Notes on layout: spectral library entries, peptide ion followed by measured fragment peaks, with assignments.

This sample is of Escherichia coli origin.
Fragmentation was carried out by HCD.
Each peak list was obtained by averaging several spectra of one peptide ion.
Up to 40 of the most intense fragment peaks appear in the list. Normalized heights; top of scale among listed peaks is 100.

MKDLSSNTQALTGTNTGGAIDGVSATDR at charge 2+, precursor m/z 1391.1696
375.17 ... 7 b3 | 391.20 ... 10 y3
462.23 ... 10 y4 | 549.27 ... 37 y5
705.36 ... 100 y7 | 776.37 ... 9 b7
820.39 ... 28 y8 | 877.41 ... 9 b8
933.47 ... 13 y9 | 1004.51 ... 7 y10
1005.48 ... 18 b9 | 1061.53 ... 11 y11
1076.51 ... 21 b10 | 1118.55 ... 24 y12
1172.57 ... 7 b11-NH3 | 1189.60 ... 29 b11
1219.60 ... 17 y13 | 1290.65 ... 20 b12
1333.64 ... 19 y14 | 1373.18 ... 8
1373.67 ... 17 | 1382.18 ... 38 precursor-H2O++
1382.68 ... 71 precursor-NH3++ | 1434.69 ... 13 y15
1448.72 ... 7 b14 | 1491.72 ... 53 y16
1592.76 ... 63 y17 | 1705.85 ... 36 y18
1776.89 ... 34 y19 | 1778.85 ... 10
1904.96 ... 14 y20 | 1905.94 ... 12 y20 isotope
1961.99 ... 7 b20 | 2006.00 ... 13 y21
2077.00 ... 25 b21 | 2120.04 ... 8 y22
2207.08 ... 12 y23 | 2234.09 ... 8
2294.12 ... 10 | 2607.24 ... 9 b27
Confidence: 0.99

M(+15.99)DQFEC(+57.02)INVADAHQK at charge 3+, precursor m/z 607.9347
101.07 ... 26 imm. Q | 102.05 ... 19 imm. E
104.05 ... 13 imm. M | 110.07 ... 100 imm. H
120.08 ... 60 imm. F | 129.10 ... 43 y1-H2O
130.09 ... 20 y1-NH3 | 133.04 ... 53 imm. C(cam)
136.08 ... 77 | 143.12 ... 22 internal VA-CO
147.11 ... 41 y1 | 155.08 ... 13
158.09 ... 14 | 171.11 ... 14 internal VA
173.13 ... 30 | 175.12 ... 84
186.13 ... 12 | 187.11 ... 42
187.14 ... 22 | 201.12 ... 25
223.16 ... 19 | 228.14 ... 17 internal IN
257.16 ... 12 y2-H2O | 258.14 ... 17 y2-NH3
263.07 ... 20 b2 | 266.13 ... 17 internal HQ
275.17 ... 12 y2 | 327.13 ... 15 b3-CH4SO
367.17 ... 12 | 391.13 ... 45 b3
395.17 ... 19 internal ADAH | 412.23 ... 23 y3
483.27 ... 20 y4 | 523.23 ... 14
538.20 ... 22 b4 | 540.26 ... 13
598.30 ... 22 y5 | 667.24 ... 17 b5
669.34 ... 38 y6 | 882.45 ... 18 y8
Confidence: 0.99

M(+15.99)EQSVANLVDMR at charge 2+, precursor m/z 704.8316
101.07 ... 34 imm. Q | 104.05 ... 60 imm. M
110.07 ... 62 | 115.09 ... 18
120.08 ... 81 | 129.10 ... 75
130.09 ... 20 | 136.08 ... 53
147.11 ... 37 | 149.07 ... 19
157.13 ... 43 | 158.09 ... 19 y1-NH3
159.11 ... 17 | 169.10 ... 19
169.13 ... 31 | 175.12 ... 69 y1
185.09 ... 24 | 185.13 ... 26
185.16 ... 67 | 187.11 ... 20
187.14 ... 20 | 197.13 ... 15
201.09 ... 14 | 201.12 ... 22
213.16 ... 48 | 215.14 ... 21
217.14 ... 19 | 228.13 ... 15
245.13 ... 21 | 249.09 ... 22 a2
260.11 ... 33 | 277.09 ... 23 b2
306.16 ... 100 y2 | 316.17 ... 38
405.14 ... 17 b3 | 747.38 ... 16 y6
818.42 ... 43 y7 | 917.49 ... 14 y8
1004.52 ... 29 y9 | 1132.58 ... 14 y10
Confidence: 0.99

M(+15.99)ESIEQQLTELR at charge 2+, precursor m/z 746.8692
101.07 ... 23 imm. Q | 102.06 ... 17 imm. E
110.07 ... 52 | 120.08 ... 47
129.10 ... 42 | 130.09 ... 21
136.08 ... 52 | 147.11 ... 33
158.09 ... 16 y1-NH3 | 159.09 ... 39
167.08 ... 15 | 173.13 ... 24 internal SI-CO
175.12 ... 98 y1 | 185.09 ... 37
199.18 ... 19 | 201.12 ... 27 internal SI
213.09 ... 28 b2-CH4SO | 215.14 ... 14 internal LT
240.10 ... 16 internal EQ-H2O | 244.09 ... 26
249.09 ... 57 a2 | 258.11 ... 14 internal EQ
259.07 ... 32 b2-H2O | 277.09 ... 90 b2
288.20 ... 51 y2 | 300.12 ... 21 b3-CH4SO
346.11 ... 37 b3-H2O | 364.12 ... 42 b3
417.25 ... 17 y3 | 518.29 ... 37 y4
631.38 ... 36 y5 | 759.44 ... 40 y6
870.47 ... 19 y7-NH3 | 887.50 ... 60 y7
998.53 ... 17 y8-H2O | 1016.54 ... 100 y8
1129.62 ... 44 y9 | 1216.65 ... 68 y10
1345.70 ... 14 y11 | 1355.68 ... 14
Confidence: 0.99

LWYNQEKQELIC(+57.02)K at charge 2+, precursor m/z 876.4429
129.10 ... 36 y1-H2O | 130.09 ... 16 y1-NH3
136.08 ... 16 imm. Y | 141.10 ... 40
147.11 ... 31 y1 | 171.15 ... 24
199.14 ... 34 | 243.11 ... 14 internal NQ
246.18 ... 17 | 272.18 ... 36 a2
289.13 ... 14 y2-H2O | 300.17 ... 66 b2
307.14 ... 100 y2 | 393.25 ... 14
420.23 ... 24 y3 | 533.31 ... 14 y4
621.34 ... 16 | 645.33 ... 16 y10++
649.37 ... 12 | 660.83 ... 16
711.35 ... 22 | 726.86 ... 47 y11++
776.88 ... 26 | 790.41 ... 16 y6
819.90 ... 24 y12++ | 836.43 ... 16
867.44 ... 19 precursor-H2O++ | 867.94 ... 23 precursor-H2O++ isotope
905.48 ... 12 | 918.51 ... 19 y7
951.46 ... 22 | 1047.55 ... 19 y8
1156.61 ... 31 | 1175.60 ... 13 y9
1219.57 ... 14 b9 | 1263.64 ... 18
1289.64 ... 23 y10 | 1320.66 ... 16
1332.65 ... 17 b10 | 1452.71 ... 30 y11
Confidence: 0.99

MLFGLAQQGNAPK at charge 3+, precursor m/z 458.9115
101.07 ... 25 imm. Q | 104.05 ... 19 imm. M
120.08 ... 30 imm. F | 124.53 ... 12
124.54 ... 13 | 124.55 ... 17
124.57 ... 16 | 129.07 ... 11
129.10 ... 13 y1-H2O | 136.08 ... 9
147.11 ... 16 y1 | 158.09 ... 13
171.11 ... 18 | 175.12 ... 100
187.14 ... 11 | 197.13 ... 13
213.09 ... 18 | 214.15 ... 10
215.14 ... 12 | 217.14 ... 41 a2
226.15 ... 9 y2-H2O | 229.15 ... 31
244.17 ... 42 y2 | 245.13 ... 12 b2
271.18 ... 52 | 284.20 ... 12
288.20 ... 9 | 301.77 ... 15
301.80 ... 8 | 311.17 ... 11
315.20 ... 9 y3 | 342.21 ... 17
441.28 ... 33 | 449.22 ... 10 b4
486.27 ... 25 y5 | 575.33 ... 9
597.30 ... 13 y6-NH3 | 614.33 ... 14 y6
674.40 ... 12 | 725.36 ... 10 y7-NH3
Confidence: 0.99